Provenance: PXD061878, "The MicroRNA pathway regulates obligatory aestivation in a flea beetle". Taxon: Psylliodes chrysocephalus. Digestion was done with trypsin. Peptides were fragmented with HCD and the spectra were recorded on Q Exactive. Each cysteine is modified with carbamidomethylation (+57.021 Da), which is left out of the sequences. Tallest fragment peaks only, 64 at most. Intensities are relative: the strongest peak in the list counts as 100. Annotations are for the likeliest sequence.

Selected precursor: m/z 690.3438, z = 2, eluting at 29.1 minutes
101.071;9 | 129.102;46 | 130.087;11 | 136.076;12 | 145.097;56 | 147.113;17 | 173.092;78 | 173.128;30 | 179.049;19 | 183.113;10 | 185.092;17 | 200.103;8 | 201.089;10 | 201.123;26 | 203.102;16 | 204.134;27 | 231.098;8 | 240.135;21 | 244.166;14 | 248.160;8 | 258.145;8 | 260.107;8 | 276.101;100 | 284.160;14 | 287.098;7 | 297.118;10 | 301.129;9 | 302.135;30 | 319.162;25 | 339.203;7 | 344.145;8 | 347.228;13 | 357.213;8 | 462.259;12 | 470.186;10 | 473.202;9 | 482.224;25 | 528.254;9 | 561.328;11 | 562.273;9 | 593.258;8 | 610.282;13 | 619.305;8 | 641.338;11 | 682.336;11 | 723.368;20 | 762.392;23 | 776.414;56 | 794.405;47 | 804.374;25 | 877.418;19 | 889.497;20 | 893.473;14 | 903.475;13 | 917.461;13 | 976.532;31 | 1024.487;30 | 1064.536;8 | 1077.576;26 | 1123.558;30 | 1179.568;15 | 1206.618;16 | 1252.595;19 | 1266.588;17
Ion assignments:
147.113	y_1
204.134	y_2
319.162	y_3
482.224	y_4
610.282	y_5
723.368	y_6
794.405	y_7
893.473	y_8
1064.536	y_10
1179.568	y_11
1266.588	y_12
201.123	b_2
129.102	y_1-H2O
130.087	y_1-NH3
302.135	y_3-NH3
593.258	y_5-NH3
183.113	b_2-H2O
470.186	b_5-NH3
173.128	a_2
287.098	internal N(deam)GN
101.071	imm. Q
136.076	imm. Y
Top candidate: ISN(deam)GNVALQYDGK
Confidence: almost certain, 99%
Other candidates: none found
Explained intensity: 34%; Cleavages seen: 11 of 12; Protein match: Apolipophorin (PSYICH_LOCUS3168, A0A9P0CET2); Residues: 1784-1796; Species: Psylliodes chrysocephalus; Residues whose order the peaks leave open: G4-N5